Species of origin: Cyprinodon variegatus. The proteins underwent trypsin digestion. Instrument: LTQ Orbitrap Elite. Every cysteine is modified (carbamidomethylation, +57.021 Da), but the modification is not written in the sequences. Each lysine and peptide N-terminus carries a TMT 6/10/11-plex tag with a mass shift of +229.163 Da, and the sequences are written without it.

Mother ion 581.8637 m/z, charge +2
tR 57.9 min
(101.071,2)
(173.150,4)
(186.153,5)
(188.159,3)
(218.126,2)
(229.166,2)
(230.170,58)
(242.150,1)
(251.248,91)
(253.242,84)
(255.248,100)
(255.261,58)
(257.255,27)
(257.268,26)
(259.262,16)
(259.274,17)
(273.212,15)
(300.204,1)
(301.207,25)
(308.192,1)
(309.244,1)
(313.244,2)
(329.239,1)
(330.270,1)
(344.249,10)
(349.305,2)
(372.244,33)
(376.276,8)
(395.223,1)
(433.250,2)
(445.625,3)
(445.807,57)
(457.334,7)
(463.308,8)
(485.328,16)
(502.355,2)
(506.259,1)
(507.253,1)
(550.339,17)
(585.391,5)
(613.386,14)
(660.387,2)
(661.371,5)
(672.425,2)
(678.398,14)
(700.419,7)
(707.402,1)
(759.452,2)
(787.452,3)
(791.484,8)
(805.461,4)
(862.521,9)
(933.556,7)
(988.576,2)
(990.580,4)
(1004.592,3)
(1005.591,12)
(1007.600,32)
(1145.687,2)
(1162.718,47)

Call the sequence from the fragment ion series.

Precursor: m/z 581.8637; charge: 2+; neutral mass: 1161.713 Da.

y series from the C-terminal end, starting value H2O + H+ (19.018):
y1 376.276: +357.258 = K(+229.16)
y2 463.308: +87.032 = S
y3 550.339: +87.031 = S
y4 678.398: +128.059 = Q
y5 791.484: +113.086 = L/I
y6 862.521: +71.037 = A
Spacing between the final y ion and MH+: 300.20 = A with the terminal +229.16

b ladder, starting at 1.007 for a proton, read from the N-terminus:
b1 301.207: +300.200 = A with the terminal +229.16
b2 372.244: +71.037 = A
b3 485.328: +113.084 = L/I
b4 613.386: +128.058 = Q
b5 700.419: +87.033 = S
b6 787.452: +87.033 = S
Final b -> MH+ less water: 357.26 = K(+229.16)

The matched peptide reads AALQSSK and has a calculated mass of 1161.712 Da. Note that the steps do not separate L from I.

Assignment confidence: high
Peak labels: 101.071 -> Q immonium, 230.170 -> tag ion, 273.212 -> a1, 301.207 -> b1, 344.249 -> a2, 372.244 -> b2, 376.276 -> y1, 457.334 -> a3, 463.308 -> y2, 485.328 -> b3, 550.339 -> y3, 585.391 -> a4, 613.386 -> b4, 660.387 -> y4-H2O, 661.371 -> y4-NH3, 672.425 -> a5, 678.398 -> y4, 700.419 -> b5, 759.452 -> a6, 787.452 -> b6, 791.484 -> y5, 862.521 -> y6, 1162.718 -> precursor